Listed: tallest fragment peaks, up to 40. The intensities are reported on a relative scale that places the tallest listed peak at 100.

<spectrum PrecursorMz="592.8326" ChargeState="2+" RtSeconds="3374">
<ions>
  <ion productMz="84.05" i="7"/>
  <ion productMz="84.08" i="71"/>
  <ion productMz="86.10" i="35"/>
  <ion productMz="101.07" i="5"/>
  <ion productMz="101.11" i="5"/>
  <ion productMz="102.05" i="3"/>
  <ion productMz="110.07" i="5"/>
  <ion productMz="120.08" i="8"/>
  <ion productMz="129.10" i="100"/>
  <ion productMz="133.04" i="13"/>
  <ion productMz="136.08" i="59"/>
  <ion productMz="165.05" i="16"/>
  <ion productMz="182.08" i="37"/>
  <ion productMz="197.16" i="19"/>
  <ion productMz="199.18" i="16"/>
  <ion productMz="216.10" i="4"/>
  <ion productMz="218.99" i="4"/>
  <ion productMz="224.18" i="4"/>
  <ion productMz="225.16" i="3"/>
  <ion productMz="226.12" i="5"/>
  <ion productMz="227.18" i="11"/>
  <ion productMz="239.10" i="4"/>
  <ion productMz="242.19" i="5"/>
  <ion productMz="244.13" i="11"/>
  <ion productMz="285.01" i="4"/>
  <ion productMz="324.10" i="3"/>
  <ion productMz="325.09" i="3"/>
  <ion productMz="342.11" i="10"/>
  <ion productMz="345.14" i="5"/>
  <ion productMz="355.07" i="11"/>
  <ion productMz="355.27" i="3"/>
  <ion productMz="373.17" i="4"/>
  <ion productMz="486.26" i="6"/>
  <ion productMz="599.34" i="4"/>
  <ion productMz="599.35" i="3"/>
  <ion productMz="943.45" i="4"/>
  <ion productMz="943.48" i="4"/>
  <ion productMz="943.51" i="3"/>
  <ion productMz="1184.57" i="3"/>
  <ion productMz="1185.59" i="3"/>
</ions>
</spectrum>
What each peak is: y1 +Y = 182.08; y2 +Y = 345.14; y7 = 943.48; b2 +KI = 242.19; b3 +I = 355.27; b2-H2O = 224.18; b2-NH3 = 225.16; a1 = 101.11; int. DKE = 373.17; imm. E-H2O = 84.05; imm. K-NH3 = 84.08; imm. L/I = 86.10; imm. E = 102.05; imm. Y = 136.08
First choice: KIIIDKEYY
Match confidence: almost certain, 99%
Other contenders: none
Mods: none; Elemental formula: C57H89N11O16; Explained intensity: 47%; Bond coverage: 4 of 8; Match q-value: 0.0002; Source protein: COP9 signalosome complex subunit 6 (COPS6, Q7L5N1); Organism: Homo sapiens; Order taken from the database: K1-I2, I4-E7

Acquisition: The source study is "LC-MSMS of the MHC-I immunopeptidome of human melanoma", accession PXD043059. Organism of origin: Homo sapiens. Sample details: extract: MHC class I immunoprecipitated peptides. The samples were not digested with a protease. Measurements were performed with orbitrap as the instrument.